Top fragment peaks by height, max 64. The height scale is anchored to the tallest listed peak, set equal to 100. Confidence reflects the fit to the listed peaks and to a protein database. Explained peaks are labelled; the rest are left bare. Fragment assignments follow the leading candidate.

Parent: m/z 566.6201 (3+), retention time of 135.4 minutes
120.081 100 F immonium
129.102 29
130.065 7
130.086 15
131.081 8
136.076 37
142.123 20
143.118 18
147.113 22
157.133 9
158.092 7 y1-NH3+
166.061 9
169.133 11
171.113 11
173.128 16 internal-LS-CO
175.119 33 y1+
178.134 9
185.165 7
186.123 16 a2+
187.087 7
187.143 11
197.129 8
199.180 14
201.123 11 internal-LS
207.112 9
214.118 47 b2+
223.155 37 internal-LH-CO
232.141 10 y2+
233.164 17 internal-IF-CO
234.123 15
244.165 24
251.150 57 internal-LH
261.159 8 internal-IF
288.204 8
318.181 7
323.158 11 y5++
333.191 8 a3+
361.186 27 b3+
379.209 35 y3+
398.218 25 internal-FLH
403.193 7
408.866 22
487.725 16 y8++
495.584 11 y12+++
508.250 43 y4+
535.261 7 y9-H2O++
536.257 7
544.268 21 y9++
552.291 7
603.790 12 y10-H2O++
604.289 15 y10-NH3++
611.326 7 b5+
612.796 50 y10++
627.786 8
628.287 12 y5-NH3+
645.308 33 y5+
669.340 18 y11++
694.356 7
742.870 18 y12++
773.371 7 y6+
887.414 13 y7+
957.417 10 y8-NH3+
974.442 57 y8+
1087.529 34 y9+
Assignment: (+43.01)-GIFLHLSNQHEFGR, probability 99%
Modifications: carbamylation on the N-terminus
Theoretical neutral mass: 1696.8434 Da
Error: -2.9 ppm
Bond coverage: 12 of 13
Species: Homo sapiens
Order taken from the database: G1-I2

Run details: Source species: Homo sapiens. The digest was prepared with trypsin. Fragmentation type: HCD.